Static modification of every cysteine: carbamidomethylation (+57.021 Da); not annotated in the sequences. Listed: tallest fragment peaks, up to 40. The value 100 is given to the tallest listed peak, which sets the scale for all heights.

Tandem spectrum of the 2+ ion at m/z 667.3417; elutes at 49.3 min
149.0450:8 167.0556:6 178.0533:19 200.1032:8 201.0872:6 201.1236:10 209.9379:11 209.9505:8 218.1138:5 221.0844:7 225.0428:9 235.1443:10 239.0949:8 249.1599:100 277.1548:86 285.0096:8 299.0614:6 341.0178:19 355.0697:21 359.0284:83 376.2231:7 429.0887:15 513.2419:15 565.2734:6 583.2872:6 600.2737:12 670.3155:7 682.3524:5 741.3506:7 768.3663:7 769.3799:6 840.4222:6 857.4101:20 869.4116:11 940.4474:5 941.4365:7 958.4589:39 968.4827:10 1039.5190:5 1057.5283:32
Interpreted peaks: y2 218.1138, y5 513.2419, y6 600.2737, y9 857.4101, y10 958.4589, y11 1057.5283, b2 277.1548, b3 376.2231, y2-H2O 200.1032, y2-NH3 201.0872, y10-H2O 940.4474, y10-NH3 941.4365, y11-H2O 1039.5190, a2 249.1599, int VT 201.1236
Peptide call: IYVTGSLSHSAQA [firm]
PTMs: none | Chemical formula: C58H92N16O20 | Theoretical neutral mass: 1332.6674 Da | Precursor error: +1.1 ppm | Backbone bonds with an ion: 6 of 12 | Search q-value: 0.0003 | Neutral mass: 1332.669 Da | Termini: one end was not made by the enzyme | Stretches of unproven order: I1-Y2, G5-L7, H9-A11, Q12-A13

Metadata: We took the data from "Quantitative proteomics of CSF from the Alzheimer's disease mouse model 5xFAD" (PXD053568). The sample was prepared from Mus musculus. Experimental condition: material: cerebrospinal fluid. The peptides come from proteins digested with trypsin. Peptides were fragmented with HCD and the spectra were recorded on Q Exactive HF.